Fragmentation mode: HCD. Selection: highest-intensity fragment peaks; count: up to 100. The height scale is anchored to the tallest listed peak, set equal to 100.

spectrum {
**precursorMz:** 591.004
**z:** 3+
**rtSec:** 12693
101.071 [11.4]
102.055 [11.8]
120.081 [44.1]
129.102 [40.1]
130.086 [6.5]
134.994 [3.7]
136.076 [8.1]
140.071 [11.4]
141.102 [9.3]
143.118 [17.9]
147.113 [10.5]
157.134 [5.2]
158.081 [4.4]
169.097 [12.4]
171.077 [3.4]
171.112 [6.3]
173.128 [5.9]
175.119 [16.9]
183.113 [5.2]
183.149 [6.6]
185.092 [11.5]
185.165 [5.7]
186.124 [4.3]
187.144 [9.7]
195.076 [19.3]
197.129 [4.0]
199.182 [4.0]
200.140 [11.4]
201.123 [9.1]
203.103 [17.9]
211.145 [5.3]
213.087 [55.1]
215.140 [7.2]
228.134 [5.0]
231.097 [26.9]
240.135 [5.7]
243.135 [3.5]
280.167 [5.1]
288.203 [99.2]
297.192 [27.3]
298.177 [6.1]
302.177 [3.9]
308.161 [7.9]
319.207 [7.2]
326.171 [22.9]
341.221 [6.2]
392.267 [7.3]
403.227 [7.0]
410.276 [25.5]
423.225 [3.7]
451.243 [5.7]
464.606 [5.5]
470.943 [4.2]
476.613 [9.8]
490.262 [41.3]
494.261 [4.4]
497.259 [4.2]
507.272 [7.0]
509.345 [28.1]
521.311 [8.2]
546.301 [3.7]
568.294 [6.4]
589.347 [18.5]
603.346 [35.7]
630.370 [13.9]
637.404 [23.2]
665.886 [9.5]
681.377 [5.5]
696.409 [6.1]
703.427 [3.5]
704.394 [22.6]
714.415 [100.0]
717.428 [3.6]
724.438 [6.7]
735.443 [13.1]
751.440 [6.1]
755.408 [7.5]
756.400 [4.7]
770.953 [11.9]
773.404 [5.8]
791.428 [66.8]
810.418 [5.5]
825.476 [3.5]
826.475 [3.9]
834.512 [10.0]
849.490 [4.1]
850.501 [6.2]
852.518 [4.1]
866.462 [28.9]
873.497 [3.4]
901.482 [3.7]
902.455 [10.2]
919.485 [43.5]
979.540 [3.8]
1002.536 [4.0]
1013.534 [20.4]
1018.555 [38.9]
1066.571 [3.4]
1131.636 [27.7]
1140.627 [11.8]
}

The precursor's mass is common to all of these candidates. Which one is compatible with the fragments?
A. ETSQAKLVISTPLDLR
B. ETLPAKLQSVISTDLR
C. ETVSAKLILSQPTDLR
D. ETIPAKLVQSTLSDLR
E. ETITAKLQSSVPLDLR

Select D (ETIPAKLVQSTLSDLR). b and y ions that find a matching peak: 6 for A, 11 for B, 5 for C, 17 for D and 6 for E.

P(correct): 0.99
What each peak is: immonium Q 101.071, a1 102.055, internal PA-CO 141.102, internal PA 169.097, internal LS-CO 173.128, y1 175.119, internal LS-H2O 183.113, internal IP-CO 183.149, internal TI-CO 187.144, internal TI-H2O 197.129, internal AK 200.140, internal LS 201.123, a2 203.103, internal IP 211.145, b2-H2O 213.087, internal TI 215.140, internal VQ 228.134, b2 231.097, y2 288.203, internal PAK 297.192, y5++ 302.177, b3-H2O 326.171, internal LVQ 341.221, y3 403.227, internal IPAK 410.276, b4-H2O 423.225, y8-H2O++ 451.243, y13+++ 476.613, y4 490.262, b5-H2O 494.261, internal PAKLV 509.345, y5 603.346, y11++ 630.370, internal PAKLVQ 637.404, y12++ 665.886, y6 704.394, y13++ 714.415, b7-H2O 735.443, y14++ 770.953, y7 791.428, b8-H2O 834.512, b8 852.518, y8-H2O 901.482, y8-NH3 902.455, y8 919.485, y9 1018.555, y10 1131.636